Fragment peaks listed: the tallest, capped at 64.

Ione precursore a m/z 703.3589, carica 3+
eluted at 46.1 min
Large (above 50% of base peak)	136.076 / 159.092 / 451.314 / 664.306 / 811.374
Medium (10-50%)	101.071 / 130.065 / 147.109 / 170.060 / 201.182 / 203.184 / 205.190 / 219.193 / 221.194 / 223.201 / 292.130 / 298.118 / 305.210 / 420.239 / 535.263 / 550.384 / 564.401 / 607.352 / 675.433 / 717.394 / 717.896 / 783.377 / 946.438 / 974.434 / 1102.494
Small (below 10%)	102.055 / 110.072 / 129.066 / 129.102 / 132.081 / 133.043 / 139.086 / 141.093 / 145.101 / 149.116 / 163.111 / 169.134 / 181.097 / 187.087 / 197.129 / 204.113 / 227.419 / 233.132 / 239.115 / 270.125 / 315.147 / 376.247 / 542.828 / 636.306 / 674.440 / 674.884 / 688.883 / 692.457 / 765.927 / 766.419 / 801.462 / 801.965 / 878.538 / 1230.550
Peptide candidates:
1. [iTRAQ8plex]-DDEFYQQWQLK[iTRAQ8plex], probability 0.90
Modified residues: an iTRAQ 8-plex tag on the N-terminus and an iTRAQ 8-plex tag on K11 | Elemental formula: C83[13C]14H142N22[15N]2O28 | Calculated monoisotopic mass: 2107.0836 Da | Precursor mass error: -13.6 ppm | Backbone bonds with an ion: 10 of 10 | Source protein: Alpha-ketoglutarate-dependent dioxygenase FTO (FTO, A0A0M3ULS7) | Protein positions: 35-45 | Observed mass: 2107.055 Da | Stretches of unproven order: none
Ions assigned: imm Q (101.07) | imm E (102.06) | imm Y (136.08) | imm W (159.09) | int(YQ) (292.13) | whole tag (305.21) | b1 (420.24) | y1 (451.31) | b2 (535.26) | y2 (564.40) | a3 (636.31) | b3 (664.31) | y3-NH3 (675.43) | y3 (692.46) | a4 (783.38) | b4 (811.37) | y4 (878.54) | a5 (946.44) | b5 (974.43) | b6 (1102.49) | b7 (1230.55)

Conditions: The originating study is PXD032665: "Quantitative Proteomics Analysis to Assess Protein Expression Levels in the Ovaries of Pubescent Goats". Source organism: Capra hircus. The study compares ovarian protein abundance between prepubertal and pubertal goats of an indigenous breed to find proteins linked to puberty onset. Left ovaries from three prepubertal and three pubertal goats were labelled with iTRAQ, pooled and analysed together by LC-MS/MS. Conditions of this sample: strain: Anhui white goat; material: ovary; itraq mix: prepubertal and pubertal ovaries. The digesting enzyme was trypsin. The experiment used Q Exactive HF as its mass spectrometer.